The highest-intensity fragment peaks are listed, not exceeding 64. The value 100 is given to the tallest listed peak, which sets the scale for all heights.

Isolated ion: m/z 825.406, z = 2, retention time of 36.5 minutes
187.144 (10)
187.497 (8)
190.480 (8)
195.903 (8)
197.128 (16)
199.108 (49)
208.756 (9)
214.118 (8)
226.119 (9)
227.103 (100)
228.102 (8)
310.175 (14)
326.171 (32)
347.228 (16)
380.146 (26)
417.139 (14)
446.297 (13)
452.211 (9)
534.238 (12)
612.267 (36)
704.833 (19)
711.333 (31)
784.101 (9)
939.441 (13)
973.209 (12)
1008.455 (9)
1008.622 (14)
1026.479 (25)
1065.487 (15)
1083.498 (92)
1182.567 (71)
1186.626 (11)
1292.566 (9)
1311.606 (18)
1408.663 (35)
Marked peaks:
- int. VP, 197.128
- int. PE-CO, 199.108
- int. VN, 214.118
- int. PE, 227.103
- int. VPE, 326.171
- y5, 612.267
- y13++, 704.833
- y6, 711.333
- y8, 939.441
- y9, 1026.479
- y10-H2O, 1065.487
- y10, 1083.498
- y11, 1182.567
- y12, 1311.606
- y13, 1408.663
Leading candidate: AAVPEVGSIDVNM[Dioxidation]TSK (prob. 85%)
Mods: dioxidation on M13 | Elemental formula: C68H116N18O27S | Theoretical neutral mass: 1648.7978 Da | Explained intensity: 71% | Cleavages seen: 8 of 15 | From protein: Iron-sulfur cluster carrier protein (CT1785, Q8KBK2) | Residues: 69-84 | Species: Chlorobaculum tepidum | Precursor neutral mass: 1648.797 Da | Residues the ladder does not order: A1-V3, I9-D10, N12-K16

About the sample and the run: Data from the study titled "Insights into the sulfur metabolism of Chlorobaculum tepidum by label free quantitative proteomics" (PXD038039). This sample is of Chlorobaculum tepidum TLS origin. Sample conditions: material: extracellular sulfur globules; time: 20 hours post incubation. The proteins were cleaved with trypsin. The technique used to fragment the peptides was HCD.